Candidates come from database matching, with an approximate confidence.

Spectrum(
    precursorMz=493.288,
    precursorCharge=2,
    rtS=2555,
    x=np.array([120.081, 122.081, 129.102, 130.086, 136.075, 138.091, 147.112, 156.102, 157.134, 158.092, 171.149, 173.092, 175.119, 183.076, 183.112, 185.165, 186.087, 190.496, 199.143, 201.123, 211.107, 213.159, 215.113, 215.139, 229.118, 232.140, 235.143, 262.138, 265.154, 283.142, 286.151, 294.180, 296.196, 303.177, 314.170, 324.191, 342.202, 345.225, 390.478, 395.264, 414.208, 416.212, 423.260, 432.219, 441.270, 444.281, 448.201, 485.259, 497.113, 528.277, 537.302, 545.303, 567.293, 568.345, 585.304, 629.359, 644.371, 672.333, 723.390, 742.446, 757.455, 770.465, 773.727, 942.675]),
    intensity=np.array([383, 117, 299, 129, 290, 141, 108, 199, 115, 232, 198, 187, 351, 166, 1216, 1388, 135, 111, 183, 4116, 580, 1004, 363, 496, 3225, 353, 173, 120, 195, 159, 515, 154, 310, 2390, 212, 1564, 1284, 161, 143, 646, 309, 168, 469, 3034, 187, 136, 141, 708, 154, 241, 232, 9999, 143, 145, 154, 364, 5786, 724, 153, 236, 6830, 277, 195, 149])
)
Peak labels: 158.092 y1-NH3, 175.119 y1, 185.165 internal VL-CO, 201.123 a2, 211.107 b2-H2O, 213.159 internal VL, 215.113 y2-NH3, 229.118 b2, 232.140 y2, 286.151 y3-NH3, 303.177 y3, 314.170 internal LEA, 324.191 b3-H2O, 342.202 b3, 414.208 y4-H2O, 423.260 b4-H2O, 432.219 y4, 441.270 b4, 528.277 y5-NH3, 545.303 y5, 644.371 y6, 757.455 y7
Peptide: EVLVLEAGR
Chance of being right: 99%
Modified residues: none | Chemical formula: C43H76N12O14 | Intensity explained: 81% | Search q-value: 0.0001 | Taxon: Staphylococcus aureus | Neutral mass: 984.561 Da

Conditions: Species of origin: Staphylococcus aureus. Experimental condition: extract: insoluble protein fraction, trypsin digest. Enzyme used for proteolysis: trypsin. Analysis was carried out on Q Exactive.